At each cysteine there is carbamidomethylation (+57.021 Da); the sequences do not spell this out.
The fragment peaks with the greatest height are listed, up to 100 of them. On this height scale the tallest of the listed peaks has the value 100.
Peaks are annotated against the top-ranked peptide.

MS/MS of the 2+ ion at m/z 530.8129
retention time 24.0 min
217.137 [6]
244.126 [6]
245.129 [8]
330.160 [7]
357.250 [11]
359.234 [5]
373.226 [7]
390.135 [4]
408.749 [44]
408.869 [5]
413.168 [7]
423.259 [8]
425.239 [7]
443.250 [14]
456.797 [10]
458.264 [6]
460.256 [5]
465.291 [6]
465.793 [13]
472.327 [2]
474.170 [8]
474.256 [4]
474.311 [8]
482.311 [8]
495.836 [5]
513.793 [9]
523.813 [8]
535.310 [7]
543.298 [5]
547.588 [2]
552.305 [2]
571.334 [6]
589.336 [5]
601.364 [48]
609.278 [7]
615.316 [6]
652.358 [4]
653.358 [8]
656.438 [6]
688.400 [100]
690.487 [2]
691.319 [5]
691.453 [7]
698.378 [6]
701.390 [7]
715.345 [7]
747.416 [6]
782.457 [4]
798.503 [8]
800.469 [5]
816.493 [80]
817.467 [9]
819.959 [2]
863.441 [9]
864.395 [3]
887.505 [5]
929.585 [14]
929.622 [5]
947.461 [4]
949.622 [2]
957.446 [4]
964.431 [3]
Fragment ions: 359.234 y3 | 472.327 y4 | 601.364 y5 | 688.400 y6 | 816.493 y7 | 408.749 y7^2 | 929.585 y8 | 465.291 y8^2 | 245.129 b2 | 373.226 b3 | 460.256 b4 | 217.137 a2 | 443.250 internal SELI
First choice: MIKSELIAR
Certainty: very high, 99%
Precursor error: +0.2 ppm | Bond coverage: 6 of 8 | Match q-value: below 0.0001 | Taxon: Caulobacter vibrioides | Order not fixed by the main ion series: I7-R9

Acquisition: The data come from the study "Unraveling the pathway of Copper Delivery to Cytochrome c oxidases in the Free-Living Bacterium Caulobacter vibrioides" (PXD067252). The sample comes from Caulobacter vibrioides NA1000. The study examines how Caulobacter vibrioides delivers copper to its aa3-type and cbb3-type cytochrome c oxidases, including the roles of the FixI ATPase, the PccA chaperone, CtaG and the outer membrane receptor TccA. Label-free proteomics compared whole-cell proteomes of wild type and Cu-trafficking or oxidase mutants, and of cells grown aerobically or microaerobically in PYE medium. Recorded for this sample: strain: NA1000; material: whole cells. The digesting enzyme was trypsin. Data acquired on timsTOF Pro.